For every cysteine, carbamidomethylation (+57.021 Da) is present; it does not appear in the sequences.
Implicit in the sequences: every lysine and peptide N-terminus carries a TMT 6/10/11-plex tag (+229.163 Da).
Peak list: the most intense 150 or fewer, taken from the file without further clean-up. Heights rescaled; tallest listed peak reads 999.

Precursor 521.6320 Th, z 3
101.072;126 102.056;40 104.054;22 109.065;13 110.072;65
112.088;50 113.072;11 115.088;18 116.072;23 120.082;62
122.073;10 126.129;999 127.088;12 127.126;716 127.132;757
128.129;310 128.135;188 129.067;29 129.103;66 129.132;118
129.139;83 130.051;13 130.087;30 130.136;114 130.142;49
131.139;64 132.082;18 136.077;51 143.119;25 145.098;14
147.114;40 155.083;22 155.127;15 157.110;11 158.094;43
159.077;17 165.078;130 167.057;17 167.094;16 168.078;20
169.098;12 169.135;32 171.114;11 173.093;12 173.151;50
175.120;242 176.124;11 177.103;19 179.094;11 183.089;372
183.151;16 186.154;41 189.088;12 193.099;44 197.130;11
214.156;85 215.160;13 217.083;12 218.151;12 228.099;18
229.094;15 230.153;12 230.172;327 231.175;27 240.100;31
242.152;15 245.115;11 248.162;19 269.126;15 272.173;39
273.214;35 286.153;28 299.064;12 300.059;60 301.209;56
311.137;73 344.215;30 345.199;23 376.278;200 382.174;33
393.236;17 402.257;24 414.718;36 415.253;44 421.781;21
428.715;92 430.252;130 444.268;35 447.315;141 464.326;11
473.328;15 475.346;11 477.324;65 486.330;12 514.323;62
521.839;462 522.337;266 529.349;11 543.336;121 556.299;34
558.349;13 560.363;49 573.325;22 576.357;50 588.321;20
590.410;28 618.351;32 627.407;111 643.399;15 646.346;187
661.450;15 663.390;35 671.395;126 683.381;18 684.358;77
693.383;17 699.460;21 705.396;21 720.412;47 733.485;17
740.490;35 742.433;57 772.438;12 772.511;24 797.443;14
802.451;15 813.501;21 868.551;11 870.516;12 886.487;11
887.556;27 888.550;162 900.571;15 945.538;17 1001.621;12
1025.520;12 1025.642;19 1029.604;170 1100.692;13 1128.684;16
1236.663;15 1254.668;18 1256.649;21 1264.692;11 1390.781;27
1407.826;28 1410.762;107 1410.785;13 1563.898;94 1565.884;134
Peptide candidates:
- AELQATGSEAK, 99%
Mass error: +1.6 ppm
Intensity explained: 49%
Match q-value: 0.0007
Protein match: DNA-directed RNA polymerase subunit beta' (rpoC, Q0K607)
Taxon: Cupriavidus necator
Stretches of unproven order: none
Marked peaks: Q immonium = 101.072 | E immonium = 102.056 | reporter = 126.129 | reporter = 127.126 | reporter = 127.132 | reporter = 128.129 | reporter = 128.135 | reporter = 129.132 | reporter = 129.139 | reporter = 130.136 | reporter = 130.142 | reporter = 131.139 | cleaved tag = 230.172 | cleaved tag 13C = 231.175 | a(1) = 273.214 | b(1) = 301.209 | y(1) = 376.278 | a(2) = 402.257 | b(2) = 430.252 | y(2) = 447.315 | b(3) = 543.336 | y(3)-H2O = 558.349 | y(3) = 576.357 | a(4) = 643.399 | y(4) = 663.390 | b(4) = 671.395 | y(5) = 720.412 | b(5) = 742.433

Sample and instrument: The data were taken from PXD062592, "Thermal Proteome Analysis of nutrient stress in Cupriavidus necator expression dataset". Organism: Cupriavidus necator H16. Sample details: strain: H16; material: cells. The protein sample was treated with trypsin for digestion. Note that the instrument was Q Exactive. The peak lists were processed by MaxQuant, which moves fragments of known charge to their 1+ m/z.